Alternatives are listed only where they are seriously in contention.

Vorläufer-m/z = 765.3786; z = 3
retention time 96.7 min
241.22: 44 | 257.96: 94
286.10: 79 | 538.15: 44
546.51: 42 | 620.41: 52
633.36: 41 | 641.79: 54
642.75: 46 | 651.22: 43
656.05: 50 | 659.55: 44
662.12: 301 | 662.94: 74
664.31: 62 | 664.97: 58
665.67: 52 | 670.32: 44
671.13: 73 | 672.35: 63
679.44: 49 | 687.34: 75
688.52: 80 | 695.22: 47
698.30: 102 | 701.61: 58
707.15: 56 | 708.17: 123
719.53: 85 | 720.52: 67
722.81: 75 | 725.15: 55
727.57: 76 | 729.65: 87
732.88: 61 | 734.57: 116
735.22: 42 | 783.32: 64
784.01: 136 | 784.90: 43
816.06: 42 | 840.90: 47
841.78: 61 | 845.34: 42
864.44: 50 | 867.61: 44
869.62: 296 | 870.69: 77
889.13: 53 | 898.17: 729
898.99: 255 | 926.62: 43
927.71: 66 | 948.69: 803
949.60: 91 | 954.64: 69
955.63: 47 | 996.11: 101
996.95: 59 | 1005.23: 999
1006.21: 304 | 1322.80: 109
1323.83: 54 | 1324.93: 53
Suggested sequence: WVLTGGDGADPWLLDHADLSR
Est. probability: 99%
PTMs: none | Formula: C103H152N28O32 | Theoretical neutral mass: 2293.1127 Da | Precursor mass error: +0.5 ppm | Explained intensity: 54% | Cleavages seen: 11 of 20
Interpreted peaks: b2 286.10 | y11^2 662.12 | y6 698.30 | y12^2 719.53 | b7 729.65 | y14^2 783.32 | y15^2 840.90 | b16^2 867.61 | y16^2 869.62 | y17^2 898.17 | y8 926.62 | y18^2 948.69 | y19-18^2 996.11 | y19^2 1005.23 | y11 1322.80 | y11 M+1 1323.83

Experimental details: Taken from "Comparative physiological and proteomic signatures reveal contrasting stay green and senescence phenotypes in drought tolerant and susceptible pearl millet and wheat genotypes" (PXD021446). Species in the dataset: Triticum aestivum and [Pennisetum] glaucum subsp. monodii. The peptides come from proteins digested with trypsin. The instrument was LTQ Orbitrap Elite, and the fragmentation method was CID. Fragment tolerance: 0.5 m/z.